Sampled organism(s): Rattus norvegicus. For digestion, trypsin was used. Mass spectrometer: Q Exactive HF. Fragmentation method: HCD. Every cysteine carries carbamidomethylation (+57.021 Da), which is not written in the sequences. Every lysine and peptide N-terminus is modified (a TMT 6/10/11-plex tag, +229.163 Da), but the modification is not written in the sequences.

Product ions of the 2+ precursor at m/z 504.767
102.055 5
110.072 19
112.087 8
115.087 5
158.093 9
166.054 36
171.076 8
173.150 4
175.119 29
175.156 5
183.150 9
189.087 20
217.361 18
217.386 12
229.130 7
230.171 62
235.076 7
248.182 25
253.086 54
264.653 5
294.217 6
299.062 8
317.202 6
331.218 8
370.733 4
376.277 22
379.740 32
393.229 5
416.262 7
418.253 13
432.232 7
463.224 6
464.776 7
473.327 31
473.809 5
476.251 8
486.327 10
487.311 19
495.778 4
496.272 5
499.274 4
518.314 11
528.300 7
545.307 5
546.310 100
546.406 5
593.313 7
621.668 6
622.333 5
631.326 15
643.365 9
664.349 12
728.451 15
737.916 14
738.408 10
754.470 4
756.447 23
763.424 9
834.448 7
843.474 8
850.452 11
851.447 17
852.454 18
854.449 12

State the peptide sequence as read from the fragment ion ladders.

Converting the precursor at m/z 504.767 (2+) to neutral mass gives 1007.519 Da.

Reading the y ions from the C-terminus, with water plus a proton (19.018) as the start:
y1 166.054: +147.036 = M(+15.99)
y2 253.086: +87.032 = S
y4 463.224: +210.138 = a gap consistent with L/I + P
Beyond the last y ion, up to the whole peptide (MH+): 545.30 = a gap consistent with C(+57.02) + R, after taking off the terminal +229.16

b ladder, starting at 1.007 for a proton, read from the N-terminus:
b1 331.218: +330.211 = T with the terminal +229.16
b2 418.253: +87.035 = S
b3 546.310: +128.057 = Q
b4 643.365: +97.055 = P
b5 756.447: +113.082 = L/I
b6 843.474: +87.027 = S
Step from the final b ion to the whole peptide (MH+ - H2O): 147.04 = M(+15.99)

The peptide matched here is TSQPLSM[Oxidation]; its mass is calculated as 1007.516 Da. Caveat: nothing in these steps tells L from I.

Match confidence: 0.99
Fragment annotation: 546.310 (b3); 230.171 (tag ion); 253.086 (y2); 166.054 (y1); 756.447 (b5); 189.087 (y2-CH4SO); 728.451 (a5); 418.253 (b2); 518.314 (a3); 643.365 (b4); 331.218 (b1); 843.474 (b6); 235.076 (y2-H2O); 528.300 (b3-H2O); 463.224 (y4); 102.055 (y1-CH4SO)
Probably mixed in: YAEAVAR [z=2] - 175.119 (y1); 416.262 (y4); 545.307 (y5); 593.313 (b3); 664.349 (b4); 763.424 (b5)